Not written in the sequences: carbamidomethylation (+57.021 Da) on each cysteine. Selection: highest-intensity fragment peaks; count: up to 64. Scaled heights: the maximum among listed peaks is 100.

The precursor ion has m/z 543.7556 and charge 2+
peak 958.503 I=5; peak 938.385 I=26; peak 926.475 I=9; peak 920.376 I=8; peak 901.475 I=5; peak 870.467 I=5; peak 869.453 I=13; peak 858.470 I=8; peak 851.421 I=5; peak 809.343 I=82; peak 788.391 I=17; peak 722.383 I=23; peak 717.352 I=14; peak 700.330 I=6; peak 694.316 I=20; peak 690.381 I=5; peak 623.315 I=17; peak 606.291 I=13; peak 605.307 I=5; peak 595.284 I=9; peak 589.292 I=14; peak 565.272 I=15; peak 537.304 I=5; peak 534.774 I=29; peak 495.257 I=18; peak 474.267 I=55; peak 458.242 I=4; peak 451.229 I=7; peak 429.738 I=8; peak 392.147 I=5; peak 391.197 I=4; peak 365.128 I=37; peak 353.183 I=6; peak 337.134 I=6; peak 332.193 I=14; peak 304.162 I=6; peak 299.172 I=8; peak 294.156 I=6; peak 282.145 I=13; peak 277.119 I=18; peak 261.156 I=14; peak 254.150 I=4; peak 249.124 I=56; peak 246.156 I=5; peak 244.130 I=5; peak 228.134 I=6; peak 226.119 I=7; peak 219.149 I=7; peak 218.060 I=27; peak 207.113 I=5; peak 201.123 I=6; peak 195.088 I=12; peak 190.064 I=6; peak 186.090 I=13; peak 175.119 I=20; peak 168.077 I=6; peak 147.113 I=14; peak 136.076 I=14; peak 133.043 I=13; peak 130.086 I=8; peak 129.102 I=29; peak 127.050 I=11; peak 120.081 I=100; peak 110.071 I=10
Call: CGFVQYANK (near certain, 99%)
Modifications: only the fixed ones; Intensity explained: 42%; Bonds covered: 8 of 8; Residues whose order the peaks leave open: none
Assigned peaks:
immonium F: 120.081
y1-H2O: 129.102
y1-NH3: 130.086
a1: 133.043
immonium Y: 136.076
y1: 147.113
internal AN: 186.090
a2: 190.064
b2: 218.060
internal VQ: 228.134
y2-NH3: 244.130
y2: 261.156
y3: 332.193
a3: 337.134
y6-NH3²⁺: 353.183
b3: 365.128
internal VQY: 391.197
y4: 495.257
y5-NH3: 606.291
y5: 623.315
y6: 722.383
y7: 869.453
y8: 926.475
Probable second peptide in the scan: FEDENFER, charge 2, m/z 543.23; its peaks: y1 175.119, b2 277.119, y2 304.162, b3 392.147, y3 451.229, y4 565.272, y5 694.316, y6 809.343, y7 938.385

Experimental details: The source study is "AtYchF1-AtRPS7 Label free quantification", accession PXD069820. The sample analysed here came from Arabidopsis thaliana. Sample details: material: whole seedlings; time: 11 days old. Proteolytic enzyme: trypsin. How were the spectra acquired? On Orbitrap Fusion Lumos, using HCD.